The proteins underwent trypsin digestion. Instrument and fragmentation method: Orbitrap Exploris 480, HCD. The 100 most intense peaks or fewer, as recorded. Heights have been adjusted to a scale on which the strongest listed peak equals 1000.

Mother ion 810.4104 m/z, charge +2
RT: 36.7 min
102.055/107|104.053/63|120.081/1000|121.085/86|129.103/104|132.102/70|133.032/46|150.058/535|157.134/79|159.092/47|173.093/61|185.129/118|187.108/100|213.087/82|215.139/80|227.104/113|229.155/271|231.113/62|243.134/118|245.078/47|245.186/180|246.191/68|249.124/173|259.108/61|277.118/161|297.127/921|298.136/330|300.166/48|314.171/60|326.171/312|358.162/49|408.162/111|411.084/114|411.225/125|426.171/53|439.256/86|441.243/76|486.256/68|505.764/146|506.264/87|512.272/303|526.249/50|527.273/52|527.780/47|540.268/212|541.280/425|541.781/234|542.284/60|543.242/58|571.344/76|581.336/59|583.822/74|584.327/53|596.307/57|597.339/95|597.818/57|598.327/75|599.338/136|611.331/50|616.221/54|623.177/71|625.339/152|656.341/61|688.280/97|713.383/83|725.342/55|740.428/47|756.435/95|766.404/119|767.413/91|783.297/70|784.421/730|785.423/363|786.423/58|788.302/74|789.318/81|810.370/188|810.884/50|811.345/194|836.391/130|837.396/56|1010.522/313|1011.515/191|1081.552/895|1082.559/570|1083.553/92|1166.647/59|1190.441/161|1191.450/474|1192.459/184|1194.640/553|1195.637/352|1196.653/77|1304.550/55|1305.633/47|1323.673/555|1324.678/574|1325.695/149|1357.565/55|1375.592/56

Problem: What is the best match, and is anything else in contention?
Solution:
  KIDELGGAPEAIEFM | 90%

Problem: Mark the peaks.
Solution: 120.08 imm. F, 297.13 y2, 1081.55 b11, 784.42 b8, 1324.68 b13 iso1, 1082.56 b11 iso1, 1323.67 b13, 1194.64 b12, 150.06 y1, 541.28 b11 2+, 785.42 b8 iso1, 1195.64 b12 iso1, 1010.52 b10, 541.78 b11 2+ iso1, 540.27 int(PEAIE), 249.12 int(EF-CO), 277.12 int(EF), 505.76 b10 2+, 599.34 b5, 836.39 y7, 411.23 int(PEAI), 766.40 b8-H2O, 185.13 int(AI), 243.13 int(EL), 227.10 int(PE), 408.16 y3-H2O, 102.06 imm. E, 1083.55 b11 iso2, 767.41 b8-H2O iso1, 506.26 b10 2+ iso1, 121.09 imm. F iso1, 713.38 b7, 215.14 int(EL-CO), 157.13 int(AI-CO), 571.34 a5, 441.24 b9 2+, 486.26 b4, 104.05 imm. M, 259.11 int(EF-H2O), 542.28 b11 2+ iso2, 314.17 int(EAI), 581.34 b5-H2O, 1166.65 a12, 786.42 b8 iso2, 597.82 b12 2+, 837.40 y7 iso1, 426.17 y3, 358.16 int(IDE), 245.08 int(DE)